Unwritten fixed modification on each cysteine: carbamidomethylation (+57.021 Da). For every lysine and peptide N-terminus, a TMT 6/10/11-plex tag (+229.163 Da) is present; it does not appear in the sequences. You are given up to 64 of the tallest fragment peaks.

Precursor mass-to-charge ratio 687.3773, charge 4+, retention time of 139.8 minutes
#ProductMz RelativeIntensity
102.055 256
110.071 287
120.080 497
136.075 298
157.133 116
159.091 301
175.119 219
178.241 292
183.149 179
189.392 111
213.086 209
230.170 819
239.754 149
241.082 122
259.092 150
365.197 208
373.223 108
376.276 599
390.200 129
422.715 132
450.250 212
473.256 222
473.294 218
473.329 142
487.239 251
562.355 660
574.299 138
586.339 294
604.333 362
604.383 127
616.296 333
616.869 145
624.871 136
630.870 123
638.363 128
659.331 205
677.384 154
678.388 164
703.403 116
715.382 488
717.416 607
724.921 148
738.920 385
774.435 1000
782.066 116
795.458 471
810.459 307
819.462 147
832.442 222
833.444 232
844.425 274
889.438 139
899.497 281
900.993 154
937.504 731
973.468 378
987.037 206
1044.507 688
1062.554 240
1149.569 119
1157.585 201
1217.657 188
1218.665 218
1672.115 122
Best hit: ENLEEEAIIMKDVPDWK
Certainty: 99%
Molecular formula: C115[13C]12H203N24[15N]3O37S
Calculated mass: 2745.4868 Da
Error: -2.4 ppm
Bonds covered: 13 of 16
Protein: NADH dehydrogenase [ubiquinone] 1 alpha subcomplex subunit 13 (NDUFA13, A0ABI8AER6)
Measured neutral mass: 2745.480 Da
Marked peaks: y1 (376.28), y2 (562.36), y3 (677.38), y4 (774.44), y8²⁺ (738.92), y9²⁺ (795.46), b2 (473.26), b3 (586.34), b4 (715.38), b5 (844.43), b6 (973.47), b7 (1044.51), b8 (1157.59), b12²⁺ (937.50), b13²⁺ (987.04), internal PD (213.09), internal EE-H2O (241.08), internal EE (259.09), internal KD (473.29), internal MKD (604.33), internal MKDV (703.40), internal IMKD (717.42), imm(E) (102.06), imm(W) (159.09), intact tag (230.17)

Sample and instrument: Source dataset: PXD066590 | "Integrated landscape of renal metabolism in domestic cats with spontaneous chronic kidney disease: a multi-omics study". Derived from Felis catus. Proteins were proteolysed with trypsin. Instrument for these spectra: Orbitrap Fusion Lumos.